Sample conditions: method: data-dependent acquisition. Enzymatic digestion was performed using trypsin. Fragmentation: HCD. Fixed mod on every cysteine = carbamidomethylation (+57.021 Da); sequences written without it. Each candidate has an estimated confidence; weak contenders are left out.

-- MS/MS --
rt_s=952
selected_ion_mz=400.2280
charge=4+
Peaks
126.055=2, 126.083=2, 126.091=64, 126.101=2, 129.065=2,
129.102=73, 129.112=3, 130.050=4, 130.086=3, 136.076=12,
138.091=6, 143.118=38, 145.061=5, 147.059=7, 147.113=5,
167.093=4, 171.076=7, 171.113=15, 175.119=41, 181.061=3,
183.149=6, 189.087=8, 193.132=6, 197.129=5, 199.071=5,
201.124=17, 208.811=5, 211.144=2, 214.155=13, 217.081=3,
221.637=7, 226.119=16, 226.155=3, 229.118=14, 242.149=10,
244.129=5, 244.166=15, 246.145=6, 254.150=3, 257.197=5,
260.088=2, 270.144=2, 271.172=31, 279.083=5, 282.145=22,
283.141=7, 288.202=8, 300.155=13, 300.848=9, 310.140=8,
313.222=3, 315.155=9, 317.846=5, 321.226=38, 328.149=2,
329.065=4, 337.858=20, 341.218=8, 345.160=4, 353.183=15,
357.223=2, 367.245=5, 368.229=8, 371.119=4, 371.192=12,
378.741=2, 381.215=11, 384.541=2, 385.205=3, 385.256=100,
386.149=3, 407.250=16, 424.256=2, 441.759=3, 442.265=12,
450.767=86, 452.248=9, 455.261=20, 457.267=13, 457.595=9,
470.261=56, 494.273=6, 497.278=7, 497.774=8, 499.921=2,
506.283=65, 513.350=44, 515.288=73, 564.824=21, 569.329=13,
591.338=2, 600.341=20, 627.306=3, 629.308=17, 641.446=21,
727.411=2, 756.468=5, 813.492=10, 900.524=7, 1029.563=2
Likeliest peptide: VEK[+42.0106]AVESGDKKPLR
How sure: moderate, 80%
Not ruled out: [+42.0106]-VEKAVESGDKKPLR - very weak, 5%
The doubt is over which residue is modified.
Explained peaks (first sequence):
126.09 immonium K(ac)-NH3
129.11 immonium R
143.12 immonium K(ac)
145.06 int(SG)
171.11 int(AV)
175.12 y1
183.15 int(PL-CO)
189.09 int(ES-CO)
193.13 y3++
199.07 int(ES-H2O)
201.12 a2
211.14 int(PL)
214.16 int(K[+42.0106]A-CO)
217.08 int(ES)
226.16 int(KP)
229.12 b2
242.15 int(K[+42.0106]A)
244.13 int(DK)
257.20 int(KK)
260.09 int(SGD)
282.15 int(EK[+42.0106]-H2O)
288.20 y2
300.16 int(EK[+42.0106])
300.85 y8+++
321.23 y5++
341.22 int(K[+42.0106]AV)
353.18 int(EK[+42.0106]A-H2O)
367.25 y3-H2O
368.23 y3-NH3
371.19 int(EK[+42.0106]A)
378.74 y6++
381.22 b3-H2O
385.26 y3
407.25 y7++
441.76 y8-H2O++
442.27 a4
450.77 y8++
452.25 b4-H2O
457.27 y12+++
470.26 b4
506.28 y9-H2O++
513.35 y4
515.29 y9++
564.82 y10++
569.33 b5
591.34 y11-H2O++
600.34 y11++
641.45 y5
756.47 y6
813.49 y7
900.52 y8
1029.56 y9